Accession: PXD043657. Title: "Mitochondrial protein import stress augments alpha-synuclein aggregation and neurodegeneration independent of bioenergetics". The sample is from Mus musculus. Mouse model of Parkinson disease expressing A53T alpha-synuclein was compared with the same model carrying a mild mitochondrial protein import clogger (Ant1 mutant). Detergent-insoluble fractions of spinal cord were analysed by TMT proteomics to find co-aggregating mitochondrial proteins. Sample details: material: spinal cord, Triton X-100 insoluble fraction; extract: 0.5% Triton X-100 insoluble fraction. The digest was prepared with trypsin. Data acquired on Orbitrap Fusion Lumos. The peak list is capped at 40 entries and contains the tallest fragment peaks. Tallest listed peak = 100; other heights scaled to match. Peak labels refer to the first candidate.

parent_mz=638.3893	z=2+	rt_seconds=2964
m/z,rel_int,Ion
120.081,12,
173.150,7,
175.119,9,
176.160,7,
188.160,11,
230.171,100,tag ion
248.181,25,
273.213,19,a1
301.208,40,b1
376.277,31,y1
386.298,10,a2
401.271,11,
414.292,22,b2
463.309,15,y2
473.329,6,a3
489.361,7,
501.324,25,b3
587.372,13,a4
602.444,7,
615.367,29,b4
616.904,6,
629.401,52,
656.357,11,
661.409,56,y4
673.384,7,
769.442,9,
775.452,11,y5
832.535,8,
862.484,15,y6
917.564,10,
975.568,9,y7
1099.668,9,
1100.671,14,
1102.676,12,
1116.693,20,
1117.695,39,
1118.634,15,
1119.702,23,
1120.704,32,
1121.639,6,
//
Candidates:
1. (tmt)-ALSNPTSK(tmt): 0.99
Elemental formula: C50[13C]8H100N12[15N]2O17; Theoretical neutral mass: 1274.7600 Da; Intensity explained: 52%; Backbone bonds with an ion: 6 of 7; Specificity: one end was not made by the enzyme; Residues whose order the peaks leave open: P5-T6